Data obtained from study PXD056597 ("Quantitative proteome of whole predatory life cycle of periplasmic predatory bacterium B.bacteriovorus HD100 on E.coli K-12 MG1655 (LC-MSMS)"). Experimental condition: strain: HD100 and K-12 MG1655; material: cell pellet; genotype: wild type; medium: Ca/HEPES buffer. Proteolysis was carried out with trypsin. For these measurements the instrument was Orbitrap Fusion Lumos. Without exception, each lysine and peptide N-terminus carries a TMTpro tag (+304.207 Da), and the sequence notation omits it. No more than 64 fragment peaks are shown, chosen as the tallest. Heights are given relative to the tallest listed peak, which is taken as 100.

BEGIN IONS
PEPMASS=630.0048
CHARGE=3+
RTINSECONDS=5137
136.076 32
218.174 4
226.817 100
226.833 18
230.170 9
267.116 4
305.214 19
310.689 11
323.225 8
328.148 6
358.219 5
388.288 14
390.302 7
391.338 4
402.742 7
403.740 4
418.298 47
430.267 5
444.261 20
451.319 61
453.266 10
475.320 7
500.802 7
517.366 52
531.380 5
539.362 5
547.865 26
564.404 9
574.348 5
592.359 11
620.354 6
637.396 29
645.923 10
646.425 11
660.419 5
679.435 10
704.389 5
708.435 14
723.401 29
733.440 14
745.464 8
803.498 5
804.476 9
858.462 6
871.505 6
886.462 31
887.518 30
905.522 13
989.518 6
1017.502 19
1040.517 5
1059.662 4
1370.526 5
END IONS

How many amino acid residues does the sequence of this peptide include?
10 amino acid residues.

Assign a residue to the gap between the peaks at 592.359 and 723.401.
The residue mass of methionine (M) is 131.040, which matches the gap of 131.042.

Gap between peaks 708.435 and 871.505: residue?
Observed difference: 163.070. Matching residue: tyrosine (Y). Residue mass: 163.063.

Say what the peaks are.
- 451.319: y(1)
- 637.396: y(2)
- 708.435: y(3)
- 871.505: y(4)
- 418.298: b(1)
- 592.359: b(3)
- 723.401: b(4)
- 886.462: b(5)
- 1017.502: b(6)
- 310.689: y(2)-NH3^2+
- 574.348: b(3)-H2O
- 390.302: a(1)
- 136.076: Imm-Y
- 305.214: whole tag

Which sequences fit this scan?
{"LSSMYMYAWK": "99%"}

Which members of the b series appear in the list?
b1, b3, b4, b5 and b6.

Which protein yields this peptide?
Ribonucleoside-diphosphate reductase (nrdA, Q6MLM3), residues 722 to 731.

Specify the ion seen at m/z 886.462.
The signal at m/z 886.462 corresponds to b(5), namely the first 5 residues (LSSMY), charge 1+.

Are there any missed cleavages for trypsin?
Zero.